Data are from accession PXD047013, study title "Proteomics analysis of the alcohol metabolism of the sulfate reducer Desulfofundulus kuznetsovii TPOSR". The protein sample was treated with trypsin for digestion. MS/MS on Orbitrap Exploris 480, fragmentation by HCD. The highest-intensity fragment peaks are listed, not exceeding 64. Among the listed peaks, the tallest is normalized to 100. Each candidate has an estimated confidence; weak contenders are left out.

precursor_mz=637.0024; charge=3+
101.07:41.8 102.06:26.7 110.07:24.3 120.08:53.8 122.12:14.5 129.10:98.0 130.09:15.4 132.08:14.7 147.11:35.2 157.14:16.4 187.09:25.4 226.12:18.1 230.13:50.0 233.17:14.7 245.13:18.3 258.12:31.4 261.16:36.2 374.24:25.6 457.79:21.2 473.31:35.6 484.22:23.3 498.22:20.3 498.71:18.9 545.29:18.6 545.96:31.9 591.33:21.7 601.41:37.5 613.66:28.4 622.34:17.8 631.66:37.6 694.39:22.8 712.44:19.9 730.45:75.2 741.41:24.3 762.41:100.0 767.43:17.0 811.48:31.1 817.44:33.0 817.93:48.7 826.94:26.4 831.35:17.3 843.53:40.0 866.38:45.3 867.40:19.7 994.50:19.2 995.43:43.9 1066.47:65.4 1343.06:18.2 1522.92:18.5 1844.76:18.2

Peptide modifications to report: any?
The answer is no.

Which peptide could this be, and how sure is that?
AWQHEVDEALEKVLNK [secure, 99%]

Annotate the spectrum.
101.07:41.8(imm Q) 102.06:26.7(imm E) 110.07:24.3(imm H) 120.08:53.8(unknown) 122.12:14.5(unknown) 129.10:98.0(y1-H2O) 130.09:15.4(y1-NH3) 132.08:14.7(unknown) 147.11:35.2(y1) 157.14:16.4(unknown) 187.09:25.4(unknown) 226.12:18.1(unknown) 230.13:50.0(a2) 233.17:14.7(unknown) 245.13:18.3(unknown) 258.12:31.4(b2) 261.16:36.2(y2) 374.24:25.6(y3) 457.79:21.2(y8²⁺) 473.31:35.6(y4) 484.22:23.3(unknown) 498.22:20.3(b8²⁺) 498.71:18.9(unknown) 545.29:18.6(unknown) 545.96:31.9(unknown) 591.33:21.7(unknown) 601.41:37.5(y5) 613.66:28.4(unknown) 622.34:17.8(unknown) 631.66:37.6(unknown) 694.39:22.8(unknown) 712.44:19.9(y6-H2O) 730.45:75.2(y6) 741.41:24.3(unknown) 762.41:100.0(y13²⁺) 767.43:17.0(unknown) 811.48:31.1(unknown) 817.44:33.0(y14-H2O²⁺) 817.93:48.7(y14-NH3²⁺) 826.94:26.4(unknown) 831.35:17.3(unknown) 843.53:40.0(y7) 866.38:45.3(b7) 867.40:19.7(unknown) 994.50:19.2(unknown) 995.43:43.9(b8) 1066.47:65.4(b9) 1343.06:18.2(unknown) 1522.92:18.5(unknown) 1844.76:18.2(unknown)

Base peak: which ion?
m/z 762.41 is labelled y13²⁺, which refers to the last 13 residues (HEVDEALEKVLNK), charge 2+.

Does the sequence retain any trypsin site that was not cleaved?
1, located after K12.